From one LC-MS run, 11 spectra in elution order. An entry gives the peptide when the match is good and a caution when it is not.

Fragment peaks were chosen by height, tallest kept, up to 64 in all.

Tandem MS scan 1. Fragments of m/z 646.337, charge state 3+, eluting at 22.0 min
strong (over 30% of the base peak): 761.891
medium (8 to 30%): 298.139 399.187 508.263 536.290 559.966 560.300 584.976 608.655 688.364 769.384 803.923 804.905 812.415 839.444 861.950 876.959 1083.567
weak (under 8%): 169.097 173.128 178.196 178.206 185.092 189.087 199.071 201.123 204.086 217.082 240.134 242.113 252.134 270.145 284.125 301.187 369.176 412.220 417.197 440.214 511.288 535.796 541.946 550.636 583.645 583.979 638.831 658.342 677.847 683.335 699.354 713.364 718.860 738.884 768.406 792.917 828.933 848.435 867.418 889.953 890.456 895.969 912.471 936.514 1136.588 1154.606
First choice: (+42.01)-AAPADKVGDVEEKKAPAAAG (prob. 0.90)
Fragment matches: y11 2+ at 535.796, y16 2+ at 792.917, y18 2+ at 876.959, y18 3+ at 584.976, y19 2+ at 912.471, y19 3+ at 608.655, b2 at 185.092, b9 at 867.418, b18 2+ at 895.969
Probable second peptide in the scan: ESVTPAAEAPKEAPKDAVE, 3+, precursor 646.99. Ions: b2 at 217.082, b4 at 417.197, y6 at 658.342, y10 at 1083.567, y11 at 1154.606

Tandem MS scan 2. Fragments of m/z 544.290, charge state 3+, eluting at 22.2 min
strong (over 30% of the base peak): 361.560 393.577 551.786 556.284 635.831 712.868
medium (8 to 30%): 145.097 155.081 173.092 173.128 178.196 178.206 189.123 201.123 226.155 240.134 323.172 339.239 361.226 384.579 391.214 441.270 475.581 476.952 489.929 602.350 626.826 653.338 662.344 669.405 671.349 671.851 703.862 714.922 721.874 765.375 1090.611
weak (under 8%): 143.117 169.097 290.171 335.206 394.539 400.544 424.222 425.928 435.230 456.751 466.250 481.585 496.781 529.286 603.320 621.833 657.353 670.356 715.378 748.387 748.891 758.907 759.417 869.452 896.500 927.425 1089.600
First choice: RAVNDPKYGTPAATAV (prob. 0.90)
Protein match: Uncharacterized protein (LOC112281375, A9SPV7)
Fragment matches: y2 at 189.123, y3 at 290.171, b5 at 556.284, b6 at 653.338, b10 2+ at 551.786, b12 2+ at 635.831, b13 2+ at 671.349, b14 2+ at 721.874, y11-H2O 2+ at 529.286, b12-H2O 2+ at 626.826, b13-H2O 2+ at 662.344, b14-H2O 2+ at 712.868, b15-H2O 2+ at 748.387, int(AT-CO) at 145.097, int(AT-H2O) at 155.081, int(PA) at 169.097, int(AT) at 173.092, int(PK) at 226.155, int(PAA) at 240.134, b13 2+ M+1 at 671.851, b15-H2O 2+ M+1 at 748.891

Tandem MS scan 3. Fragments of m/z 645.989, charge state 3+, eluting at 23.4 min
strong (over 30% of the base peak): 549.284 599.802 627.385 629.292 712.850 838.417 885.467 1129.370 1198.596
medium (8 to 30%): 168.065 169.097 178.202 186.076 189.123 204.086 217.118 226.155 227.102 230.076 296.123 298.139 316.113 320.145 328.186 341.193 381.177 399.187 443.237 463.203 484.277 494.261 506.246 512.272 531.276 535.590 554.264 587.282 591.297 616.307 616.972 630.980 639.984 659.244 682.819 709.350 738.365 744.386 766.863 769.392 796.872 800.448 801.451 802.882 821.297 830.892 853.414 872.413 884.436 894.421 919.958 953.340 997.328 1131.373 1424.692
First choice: PAETLPEPSEPEKPKASE (prob. 0.90)
Protein match: Uncharacterized protein (LOC112281545, A9TQB2)
Fragment matches: y5 at 531.276, y8 at 885.467, y8 2+ at 443.237, y11 at 1198.596, y11 2+ at 599.802, y13 at 1424.692, y13 2+ at 712.850, y14 2+ at 769.392, y16 2+ at 884.436, y17 2+ at 919.958, b2 at 169.097, b3 at 298.139, b4 at 399.187, b5 at 512.272, b7 at 738.365, b4-H2O at 381.177, b5-H2O at 494.261, a5 at 484.277, prec-H2O 3+ at 639.984

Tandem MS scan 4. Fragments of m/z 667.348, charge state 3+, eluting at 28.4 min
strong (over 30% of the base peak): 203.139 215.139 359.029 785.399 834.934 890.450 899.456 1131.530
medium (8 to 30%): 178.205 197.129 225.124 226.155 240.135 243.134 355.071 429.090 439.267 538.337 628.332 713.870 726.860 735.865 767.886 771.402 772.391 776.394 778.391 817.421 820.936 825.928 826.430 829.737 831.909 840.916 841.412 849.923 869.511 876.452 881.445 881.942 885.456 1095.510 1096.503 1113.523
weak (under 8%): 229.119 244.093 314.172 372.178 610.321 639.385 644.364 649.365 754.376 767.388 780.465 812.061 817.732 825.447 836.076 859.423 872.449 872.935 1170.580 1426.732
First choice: EIEKQGSSNGTPKNVVEIA (prob. 0.99)
Protein match: Peptidyl-prolyl cis-trans isomerase (LOC112286378, A0A7I4FBW4)
Fragment matches: y2 at 203.139, y6 at 644.364, y8 at 869.511, b2 at 243.134, b3 at 372.178, b5 at 628.332, b7 at 772.391, b8 at 859.423, b11 at 1131.530, b14 2+ at 735.865, b15 2+ at 785.399, b16 2+ at 834.934, b17 2+ at 899.456, y3-H2O at 314.172, b2-H2O at 225.124, b5-H2O at 610.321, b7-H2O at 754.376, b8-H2O at 841.412, b11-H2O at 1113.523, b14-H2O 2+ at 726.860, b15-H2O 2+ at 776.394, b16-H2O 2+ at 825.928, b17-H2O 2+ at 890.450, a2 at 215.139, int(PK) at 226.155, int(VE) at 229.119, int(PKNV) at 439.267, int(PKNVV) at 538.337, b16-H2O 2+ M+1 at 826.430

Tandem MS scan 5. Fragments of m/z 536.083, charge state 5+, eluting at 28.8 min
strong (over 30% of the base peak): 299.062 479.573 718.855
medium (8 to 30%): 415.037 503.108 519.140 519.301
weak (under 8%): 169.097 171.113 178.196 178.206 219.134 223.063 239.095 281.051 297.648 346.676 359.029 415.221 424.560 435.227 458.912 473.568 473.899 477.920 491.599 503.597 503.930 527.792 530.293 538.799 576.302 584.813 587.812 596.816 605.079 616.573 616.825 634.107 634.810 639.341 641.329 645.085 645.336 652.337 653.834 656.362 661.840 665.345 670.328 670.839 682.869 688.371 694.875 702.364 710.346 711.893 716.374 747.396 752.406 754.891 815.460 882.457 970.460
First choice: VNNRSIGKNANPAELKFAQKQAYD (prob. 0.60)
Fragment matches: y8 at 970.460, y11 2+ at 670.839, y13 2+ at 754.891, y13 3+ at 503.597, b10 2+ at 527.792, b11 2+ at 584.813, y11-H2O 2+ at 661.840, b11-NH3 2+ at 576.302, y13 3+ M+1 at 503.930

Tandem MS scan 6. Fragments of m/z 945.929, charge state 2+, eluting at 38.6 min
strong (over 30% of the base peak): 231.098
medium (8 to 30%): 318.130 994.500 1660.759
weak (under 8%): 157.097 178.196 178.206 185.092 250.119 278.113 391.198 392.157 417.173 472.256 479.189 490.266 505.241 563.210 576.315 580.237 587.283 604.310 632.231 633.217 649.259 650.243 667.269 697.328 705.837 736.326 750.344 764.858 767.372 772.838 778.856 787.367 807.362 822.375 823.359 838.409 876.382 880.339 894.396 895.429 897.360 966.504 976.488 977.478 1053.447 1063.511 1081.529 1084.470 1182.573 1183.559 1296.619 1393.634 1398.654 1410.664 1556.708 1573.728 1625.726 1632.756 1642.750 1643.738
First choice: FDKVNYAGVSTNNYSPD (prob. 0.99)
Fragment matches: y2 at 231.098, y3 at 318.130, y8 at 897.360, y10 at 1053.447, b3 at 391.198, b4 at 490.266, b5 at 604.310, b6 at 767.372, b7 at 838.409, b8 at 895.429, b9 at 994.500, b10 at 1081.529, b11 at 1182.573, b12 at 1296.619, b13 at 1410.664, b13 2+ at 705.837, b14 at 1573.728, b14 2+ at 787.367, b15 at 1660.759, y8-NH3 at 880.339, b4-H2O at 472.256, b5-NH3 at 587.283, b6-NH3 at 750.344, b9-H2O at 976.488, b9-NH3 at 977.478, b10-H2O at 1063.511, b13-NH3 at 1393.634, b13-NH3 2+ at 697.328, b14-NH3 at 1556.708, b14-NH3 2+ at 778.856, b15-H2O at 1642.750, b15-NH3 at 1643.738, b15-NH3 2+ at 822.375, a5 at 576.315, a9 at 966.504, a15 at 1632.756, int(GV) at 157.097, int(SP) at 185.092, int(NY-CO) at 250.119, int(NY) at 278.113, int(NNY) at 392.157, int(STNN) at 417.173, int(NNYS) at 479.189

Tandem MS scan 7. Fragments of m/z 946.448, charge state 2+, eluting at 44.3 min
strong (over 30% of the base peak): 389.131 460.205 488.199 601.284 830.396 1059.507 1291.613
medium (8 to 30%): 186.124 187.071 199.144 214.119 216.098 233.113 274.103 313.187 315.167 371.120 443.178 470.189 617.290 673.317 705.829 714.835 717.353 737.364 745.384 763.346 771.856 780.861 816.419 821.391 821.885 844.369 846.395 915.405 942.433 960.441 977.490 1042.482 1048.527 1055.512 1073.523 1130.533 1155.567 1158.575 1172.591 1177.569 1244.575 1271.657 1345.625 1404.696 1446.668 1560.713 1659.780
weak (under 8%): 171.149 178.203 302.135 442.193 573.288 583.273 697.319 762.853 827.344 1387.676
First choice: DASDVINEAKSNTTNVVD (prob. 0.99)
Protein match: Uncharacterized protein (LOC112272658, A0A2K1IX92)
Fragment matches: y2 at 233.113, y9 at 977.490, y10 at 1048.527, y11 at 1177.569, y12 at 1291.613, y13 at 1404.696, b2 at 187.071, b3 at 274.103, b4 at 389.131, b5 at 488.199, b6 at 601.284, b8 at 844.369, b9 at 915.405, b11 at 1130.533, b12 at 1244.575, b13 at 1345.625, b13 2+ at 673.317, b14 at 1446.668, b15 at 1560.713, b15 2+ at 780.861, b16 at 1659.780, b16 2+ at 830.396, y13-NH3 at 1387.676, b4-H2O at 371.120, b5-H2O at 470.189, b6-H2O at 583.273, b7-H2O at 697.319, b8-NH3 at 827.344, b14-H2O 2+ at 714.835, b15-H2O 2+ at 771.856, b16-H2O 2+ at 821.391, b16-NH3 2+ at 821.885, a5 at 460.205, a6 at 573.288, int(VV-CO) at 171.149, int(NV-CO) at 186.124, int(VV) at 199.144, int(NV) at 214.119, int(NT) at 216.098, int(SDV) at 302.135, int(NVV) at 313.187, int(TNV) at 315.167

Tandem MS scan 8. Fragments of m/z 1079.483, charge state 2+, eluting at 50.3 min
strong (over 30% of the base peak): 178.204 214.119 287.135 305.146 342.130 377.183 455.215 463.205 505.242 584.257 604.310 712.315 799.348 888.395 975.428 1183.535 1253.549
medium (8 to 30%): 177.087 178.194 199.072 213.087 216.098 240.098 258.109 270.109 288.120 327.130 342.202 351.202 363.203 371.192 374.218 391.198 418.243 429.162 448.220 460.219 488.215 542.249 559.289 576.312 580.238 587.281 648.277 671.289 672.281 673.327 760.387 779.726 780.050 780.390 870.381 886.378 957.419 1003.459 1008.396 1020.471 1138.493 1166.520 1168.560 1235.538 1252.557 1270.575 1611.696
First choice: VNYAGVSTNNYSPDELEQSA (prob. 0.99)
Fragment matches: y2 at 177.087, y3 at 305.146, y8 at 888.395, y9 at 975.428, y10 at 1138.493, b2 at 214.119, b3 at 377.183, b4 at 448.220, b5 at 505.242, b6 at 604.310, b10 at 1020.471, b11 at 1183.535, b12 at 1270.575, b15 at 1611.696, y3-H2O at 287.135, y3-NH3 at 288.120, y8-H2O at 870.381, y9-H2O at 957.419, b5-NH3 at 488.215, b6-NH3 at 587.281, b7-H2O at 673.327, b10-NH3 at 1003.459, b11-NH3 at 1166.520, b12-NH3 at 1253.549, a6 at 576.312, int(PD) at 213.087, int(TN) at 216.098, int(EQ-H2O) at 240.098, int(EQ) at 258.109, int(PDE) at 342.130, int(LEQ) at 371.192, int(YAGV) at 391.198, int(SPDE) at 429.162, int(PDEL) at 455.215, int(PDELE) at 584.257, int(PDELEQ) at 712.315

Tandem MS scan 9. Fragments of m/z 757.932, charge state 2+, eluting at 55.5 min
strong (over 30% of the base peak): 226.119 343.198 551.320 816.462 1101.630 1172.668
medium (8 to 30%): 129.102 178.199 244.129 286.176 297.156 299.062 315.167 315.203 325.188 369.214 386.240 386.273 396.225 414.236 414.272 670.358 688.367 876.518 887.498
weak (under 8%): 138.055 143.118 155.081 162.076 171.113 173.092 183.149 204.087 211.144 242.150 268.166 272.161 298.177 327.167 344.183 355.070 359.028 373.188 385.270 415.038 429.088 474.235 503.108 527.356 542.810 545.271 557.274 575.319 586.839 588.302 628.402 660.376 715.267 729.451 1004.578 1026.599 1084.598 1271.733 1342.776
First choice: ATAVAPQFTTLKPLG (prob. 0.99)
Protein match: 20 kDa chaperonin, chloroplastic (LOC112274733, A9RJ48)
Fragment matches: y3 at 286.176, y4 at 414.272, y5 at 527.356, y6 at 628.402, y7 at 729.451, y8 at 876.518, y9 at 1004.578, y10 at 1101.630, y10 2+ at 551.320, y11 at 1172.668, y11 2+ at 586.839, y12 at 1271.733, y13 at 1342.776, b2 at 173.092, b3 at 244.129, b4 at 343.198, b5 at 414.236, y2-H2O at 171.113, y3-H2O at 268.166, y10-NH3 at 1084.598, y10-NH3 2+ at 542.810, b2-H2O at 155.081, b3-H2O at 226.119, b4-H2O at 325.188, b5-H2O at 396.225, a4 at 315.203, a5 at 386.240, int(PL-CO) at 183.149, int(PL) at 211.144, int(AVA) at 242.150, int(TAV) at 272.161, int(APQ) at 297.156, int(PQF) at 373.188, int(PQFT) at 474.235, int(PQFTTL) at 688.367

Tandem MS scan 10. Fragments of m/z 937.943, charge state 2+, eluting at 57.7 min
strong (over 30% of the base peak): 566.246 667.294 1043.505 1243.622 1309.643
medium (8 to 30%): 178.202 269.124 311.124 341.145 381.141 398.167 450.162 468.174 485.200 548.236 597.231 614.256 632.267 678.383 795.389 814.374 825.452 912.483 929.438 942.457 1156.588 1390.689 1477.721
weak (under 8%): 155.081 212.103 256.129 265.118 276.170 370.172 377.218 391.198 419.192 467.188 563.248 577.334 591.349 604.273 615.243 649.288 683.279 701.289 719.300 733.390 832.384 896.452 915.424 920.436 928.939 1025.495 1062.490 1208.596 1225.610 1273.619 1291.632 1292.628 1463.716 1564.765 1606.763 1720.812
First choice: GPNESFSITFKTPGTYE (prob. 0.99)
Protein match: Plastocyanin, chloroplastic (PETE, Q9SXW9)
Fragment matches: y2 at 311.124, y5 at 566.246, y6 at 667.294, y7 at 795.389, y8 at 942.457, y9 at 1043.505, y10 at 1156.588, y11 at 1243.622, y12 at 1390.689, y13 at 1477.721, y14 at 1606.763, y15 at 1720.812, b2 at 155.081, b3 at 269.124, b4 at 398.167, b5 at 485.200, b6 at 632.267, b7 at 719.300, b8 at 832.384, b11 at 1208.596, b12 at 1309.643, b14 at 1463.716, b15 at 1564.765, y5-H2O at 548.236, y6-H2O at 649.288, y9-H2O at 1025.495, y11-H2O at 1225.610, b4-NH3 at 381.141, b5-H2O at 467.188, b5-NH3 at 468.174, b6-H2O at 614.256, b6-NH3 at 615.243, b7-H2O at 701.289, b8-H2O at 814.374, b9-H2O at 915.424, b10-H2O at 1062.490, b12-H2O at 1291.632, a4 at 370.172, a6 at 604.273, prec-H2O 2+ at 928.939, prec-NH3 2+ at 929.438, int(PN) at 212.103, int(TPG) at 256.129, int(TY) at 265.118, int(FK) at 276.170, int(PNE) at 341.145, int(TFK) at 377.218, int(PGTY) at 419.192, b12-H2O M+1 at 1292.628

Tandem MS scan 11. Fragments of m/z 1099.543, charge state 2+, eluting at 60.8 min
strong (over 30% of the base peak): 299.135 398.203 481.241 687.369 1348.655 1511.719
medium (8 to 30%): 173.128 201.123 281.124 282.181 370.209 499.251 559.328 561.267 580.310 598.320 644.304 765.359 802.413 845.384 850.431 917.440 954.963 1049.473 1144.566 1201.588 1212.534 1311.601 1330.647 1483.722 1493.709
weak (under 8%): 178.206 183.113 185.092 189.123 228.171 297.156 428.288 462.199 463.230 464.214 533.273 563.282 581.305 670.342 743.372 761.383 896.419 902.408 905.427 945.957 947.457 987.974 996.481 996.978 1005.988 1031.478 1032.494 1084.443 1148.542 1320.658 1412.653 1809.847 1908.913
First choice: VTVKMGADDGGLGFYPSNVTVA (prob. 0.90); VTVKMGDADGGLGFYPSNVTVA (prob. 0.10)
These differ by one swap of neighbours.
Protein match: Plastocyanin (LOC112295042, A9RDX6)
Fragment matches (top candidate): y2 at 189.123, y7 at 687.369, y8 at 850.431, b2 at 201.123, b4 at 428.288, b5 at 559.328, b8 at 802.413, b9 at 917.440, b11 at 1031.478, b12 at 1144.566, b13 at 1201.588, b14 at 1348.655, b15 at 1511.719, b18 at 1809.847, b18 2+ at 905.427, b19 at 1908.913, b19 2+ at 954.963, y7-NH3 at 670.342, b2-H2O at 183.113, b3-H2O at 282.181, b14-H2O at 1330.647, b15-H2O at 1493.709, b18-H2O 2+ at 896.419, b19-H2O 2+ at 945.957, b20-H2O 2+ at 996.481, b20-NH3 2+ at 996.978, a2 at 173.128, a14 at 1320.658, a15 at 1483.722, int(PS) at 185.092, int(VK) at 228.171, int(PSN-H2O) at 281.124, int(PSN) at 299.135, int(PSNV) at 398.203, int(YPSN) at 462.199, int(LGFY) at 481.241, int(PSNVT) at 499.251, int(PSNVTV) at 598.320

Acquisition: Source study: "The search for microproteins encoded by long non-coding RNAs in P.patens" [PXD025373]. The sample was taken from Physcomitrium patens. Endogenous peptide extraction as described previously; LC-MS/MS on a Q Exactive HF. Was there a digestion step? No, the peptides were measured without protease treatment. The mass spectrometer used was Q Exactive HF, with HCD as the fragmentation method.